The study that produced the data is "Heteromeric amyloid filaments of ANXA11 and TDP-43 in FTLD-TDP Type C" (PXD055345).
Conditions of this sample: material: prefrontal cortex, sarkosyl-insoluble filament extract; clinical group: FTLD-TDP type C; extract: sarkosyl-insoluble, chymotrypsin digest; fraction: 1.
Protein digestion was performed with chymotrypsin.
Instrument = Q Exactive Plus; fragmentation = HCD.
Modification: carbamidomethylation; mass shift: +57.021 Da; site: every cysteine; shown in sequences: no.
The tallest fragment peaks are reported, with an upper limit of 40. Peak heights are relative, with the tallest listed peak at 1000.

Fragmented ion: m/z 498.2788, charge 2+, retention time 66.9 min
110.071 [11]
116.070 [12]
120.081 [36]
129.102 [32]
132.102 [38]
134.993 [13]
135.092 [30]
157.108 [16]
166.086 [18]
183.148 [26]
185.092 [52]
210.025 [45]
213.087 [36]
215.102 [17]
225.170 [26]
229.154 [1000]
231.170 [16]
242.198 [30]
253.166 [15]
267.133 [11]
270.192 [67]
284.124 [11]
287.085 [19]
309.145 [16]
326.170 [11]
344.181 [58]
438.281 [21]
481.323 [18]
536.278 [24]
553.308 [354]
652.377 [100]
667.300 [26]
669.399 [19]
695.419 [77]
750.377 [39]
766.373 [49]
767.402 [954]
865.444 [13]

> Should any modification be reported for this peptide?
None to report.

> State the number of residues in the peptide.
Residue count: 9.

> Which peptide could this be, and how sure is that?
  RIPADVDPL (very high, 99%)

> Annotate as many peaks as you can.
y_1 +L = 132.102, y_2 +P = 229.154, y_3 +D = 344.181, b_2 +RI = 270.192, b_4 +PA = 438.281, b_5 +D = 553.308, b_6 +V = 652.377, b_7 +D = 767.402, y_3-H2O = 326.170, b_2-NH3 = 253.166, b_5-NH3 = 536.278, b_7-NH3 = 750.377, a_2 = 242.198, int(DP-CO) = 185.092, int(DP) = 213.087, int(DV) = 215.102, int(PAD) = 284.124

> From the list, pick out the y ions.
y1, y2 and y3.

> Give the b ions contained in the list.
b2, b4, b5, b6 and b7.

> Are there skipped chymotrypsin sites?
It has none.

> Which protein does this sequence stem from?
Alpha-crystallin B chain (CRYAB, P02511), residues 123 to 131.